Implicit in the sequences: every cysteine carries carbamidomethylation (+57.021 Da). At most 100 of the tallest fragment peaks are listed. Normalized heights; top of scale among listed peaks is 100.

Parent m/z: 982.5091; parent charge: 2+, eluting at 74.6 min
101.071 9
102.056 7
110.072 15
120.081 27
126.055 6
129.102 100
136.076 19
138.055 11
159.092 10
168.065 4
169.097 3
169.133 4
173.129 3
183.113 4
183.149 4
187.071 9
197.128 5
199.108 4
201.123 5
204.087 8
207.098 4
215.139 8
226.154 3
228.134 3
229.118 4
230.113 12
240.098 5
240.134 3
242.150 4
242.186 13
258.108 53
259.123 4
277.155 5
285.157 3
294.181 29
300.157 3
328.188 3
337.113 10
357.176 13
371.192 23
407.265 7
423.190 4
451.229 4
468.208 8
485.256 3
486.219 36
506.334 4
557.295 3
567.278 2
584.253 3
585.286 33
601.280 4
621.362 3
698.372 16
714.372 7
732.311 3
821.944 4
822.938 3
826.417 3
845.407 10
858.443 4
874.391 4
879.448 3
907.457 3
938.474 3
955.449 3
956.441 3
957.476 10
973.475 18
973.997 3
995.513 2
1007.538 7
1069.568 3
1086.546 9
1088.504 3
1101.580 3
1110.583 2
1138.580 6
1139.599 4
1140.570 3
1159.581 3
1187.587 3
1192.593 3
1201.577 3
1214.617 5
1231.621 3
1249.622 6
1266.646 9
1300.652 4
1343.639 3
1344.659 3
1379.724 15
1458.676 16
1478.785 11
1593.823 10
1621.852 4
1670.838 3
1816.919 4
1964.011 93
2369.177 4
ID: [Acetyl]-SGALDVLQMKEEDVLKF (confidence 0.99)
Formula: C87H142N20O29S; Mass error: +3.3 ppm; Share of listed intensity explained: 58%; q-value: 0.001; Species: Mus musculus; Residues whose order the peaks leave open: S1-G2, K16-F17
Peak assignments: 294.181 is y2; 407.265 is y3; 506.334 is y4; 621.362 is y5; 879.448 is y7; 1007.538 is y8; 1138.580 is y9; 1266.646 is y10; 1379.724 is y11; 1478.785 is y12; 1593.823 is y13; 187.071 is b2; 258.108 is b3; 371.192 is b4; 486.219 is b5; 585.286 is b6; 698.372 is b7; 957.476 is b9; 1214.617 is b11; 1343.639 is b12; 1458.676 is b13; 1670.838 is b15; 277.155 is y2-NH3; 1249.622 is y10-NH3; 240.098 is b3-H2O; 468.208 is b5-H2O; 567.278 is b6-H2O; 102.056 is a1; 230.113 is a3; 557.295 is a6; 973.997 is p-NH3++; 1964.011 is p; 201.123 is LD-CO internal; 229.118 is LD internal; 242.150 is LQ internal; 242.186 is LK internal; 300.157 is ALD internal; 328.188 is LDV internal; 357.176 is GALD internal; 101.071 is imm. Q; 120.081 is imm. F

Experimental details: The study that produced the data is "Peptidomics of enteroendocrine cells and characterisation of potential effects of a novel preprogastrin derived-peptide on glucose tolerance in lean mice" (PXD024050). Sample organism: Mus musculus. FACS-sorted cells or tissue homogenised in 6 M guanidine HCl, 80% acetonitrile precipitation, HLB µElution SPE, reduction and alkylation; nano-flow LC-MS/MS on Q Exactive Plus, data-dependent acquisition, PEAKS identification. The peptides were analyzed without enzymatic digestion.